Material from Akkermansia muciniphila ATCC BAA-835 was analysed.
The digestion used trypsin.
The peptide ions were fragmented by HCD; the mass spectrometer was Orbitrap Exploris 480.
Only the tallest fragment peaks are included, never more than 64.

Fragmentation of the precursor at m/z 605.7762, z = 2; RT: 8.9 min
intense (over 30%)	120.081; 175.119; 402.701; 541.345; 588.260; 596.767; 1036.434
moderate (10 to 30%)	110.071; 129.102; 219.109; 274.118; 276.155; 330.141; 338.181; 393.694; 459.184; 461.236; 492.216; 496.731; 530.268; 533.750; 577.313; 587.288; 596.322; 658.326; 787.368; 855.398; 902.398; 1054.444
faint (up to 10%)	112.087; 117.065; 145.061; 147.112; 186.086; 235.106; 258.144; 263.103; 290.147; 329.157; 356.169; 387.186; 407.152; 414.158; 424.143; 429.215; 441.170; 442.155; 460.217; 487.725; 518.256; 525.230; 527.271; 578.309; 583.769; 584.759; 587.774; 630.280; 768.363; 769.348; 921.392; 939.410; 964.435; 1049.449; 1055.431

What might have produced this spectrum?
GSFDEQTRDR
Probability correct: 99%

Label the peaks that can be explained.
mz,ion
112.087,imm. R-NH3
117.065,a2
120.081,imm. F
145.061,b2
175.119,y1
235.106,internal SF
263.103,internal FD
274.118,b3-H2O
290.147,y2
338.181,y5 2+
393.694,y6-H2O 2+
402.701,y6 2+
407.152,b4
429.215,y3-NH3
460.217,y7 2+
525.230,y8-NH3 2+
530.268,y4-NH3
533.750,y8 2+
596.767,parent-H2O 2+
658.326,y5-NH3
787.368,y6-NH3
902.398,y7-NH3
1036.434,b9

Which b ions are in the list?
b2, b4 and b9.

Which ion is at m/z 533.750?
What appears at m/z 533.750 is y8 2+, namely the last 8 residues (FDEQTRDR), charge 2+.

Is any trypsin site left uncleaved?
After R8; 1 in total.

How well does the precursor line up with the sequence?
The error is +0.3 ppm, given a calculated m/z of 605.7760.